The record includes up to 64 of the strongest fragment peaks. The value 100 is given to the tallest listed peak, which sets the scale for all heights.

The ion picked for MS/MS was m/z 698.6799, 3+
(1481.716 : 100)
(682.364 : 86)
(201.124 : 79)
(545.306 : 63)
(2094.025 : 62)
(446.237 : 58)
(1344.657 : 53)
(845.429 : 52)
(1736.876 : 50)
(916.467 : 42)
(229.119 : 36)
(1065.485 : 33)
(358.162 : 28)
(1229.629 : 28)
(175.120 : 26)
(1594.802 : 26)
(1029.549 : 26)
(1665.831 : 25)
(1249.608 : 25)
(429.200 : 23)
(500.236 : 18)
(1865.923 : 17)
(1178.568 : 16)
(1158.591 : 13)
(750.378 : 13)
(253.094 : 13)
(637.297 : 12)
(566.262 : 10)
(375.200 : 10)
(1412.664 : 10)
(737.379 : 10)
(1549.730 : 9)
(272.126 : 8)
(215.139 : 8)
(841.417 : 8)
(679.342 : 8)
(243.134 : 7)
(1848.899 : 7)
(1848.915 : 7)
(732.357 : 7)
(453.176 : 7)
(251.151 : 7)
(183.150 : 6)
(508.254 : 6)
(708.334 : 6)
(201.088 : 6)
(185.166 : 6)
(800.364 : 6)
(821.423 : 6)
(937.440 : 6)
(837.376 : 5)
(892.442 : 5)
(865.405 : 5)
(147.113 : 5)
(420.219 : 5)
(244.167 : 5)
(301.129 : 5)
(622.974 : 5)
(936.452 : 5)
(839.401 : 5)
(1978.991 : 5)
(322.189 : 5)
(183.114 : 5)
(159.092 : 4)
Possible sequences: {"DLEAALHDAELAYHVAAER": 0.99}
Calculated monoisotopic mass: 2093.0178 Da
Error: +0.0 ppm
Explained intensity: 88%
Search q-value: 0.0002
Residues whose order the peaks leave open: A17-E18
Annotation: y1 +R at 175.120, y3 +AE at 375.200, y4 +A at 446.237, y5 +V at 545.306, y6 +H at 682.364, y7 +Y at 845.429, y8 +A at 916.467, y9 +L at 1029.549, y10 +E at 1158.591, y11 +A at 1229.629, y12 +D at 1344.657, y13 +H at 1481.716, y14 +L at 1594.802, y15 +A at 1665.831, y16 +A at 1736.876, y17 +E at 1865.923, y18 +L at 1978.991, b2 +DL at 229.119, b3 +E at 358.162, b4 +A at 429.200, b5 +A at 500.236, b7 +LH at 750.378, b8 +D at 865.405, b9 +A at 936.452, b10 +E at 1065.485, b11 +L at 1178.568, b12 +A at 1249.608, b13 +Y at 1412.664, b14 +H at 1549.730, y17-NH3 at 1848.899, a2 at 201.124, precursor at 2094.025, internal EA at 201.088, internal LE-CO at 215.139, internal LE at 243.134, internal LH at 251.151, internal HD at 253.094, internal EAA at 272.126, internal YH at 301.129, internal ALH at 322.189, internal HDAE at 453.176

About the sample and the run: organism=Sordaria macrospora. Digestion: trypsin. Data acquired on Q Exactive HF. Where isotope peaks gave a fragment's charge, it was converted to its singly charged m/z.